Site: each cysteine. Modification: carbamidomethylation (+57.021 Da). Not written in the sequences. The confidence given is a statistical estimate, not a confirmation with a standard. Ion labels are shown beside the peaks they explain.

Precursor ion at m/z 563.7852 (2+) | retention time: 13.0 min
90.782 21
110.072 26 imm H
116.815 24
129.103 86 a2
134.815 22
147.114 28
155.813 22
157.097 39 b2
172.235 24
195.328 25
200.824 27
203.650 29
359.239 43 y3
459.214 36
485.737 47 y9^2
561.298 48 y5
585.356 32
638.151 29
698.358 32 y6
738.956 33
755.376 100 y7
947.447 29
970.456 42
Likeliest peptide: GVSQGHSDAIR [secure, 99%]
Modifications: none; Molecular formula: C45H75N17O17; Calculated monoisotopic mass: 1125.5527 Da; Precursor mass error: +2.8 ppm; Matched intensity: 50%; Cleavages seen: 5 of 10; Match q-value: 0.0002; Neutral mass: 1125.556 Da

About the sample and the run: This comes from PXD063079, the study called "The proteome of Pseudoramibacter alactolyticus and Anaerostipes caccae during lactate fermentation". Species listed for the study: Anaerostipes caccae and Pseudoramibacter alactolyticus. Sample details: material: cells; time: mid-exponential phase. The proteins underwent trypsin digestion. How were the spectra acquired? On Q Exactive, using HCD.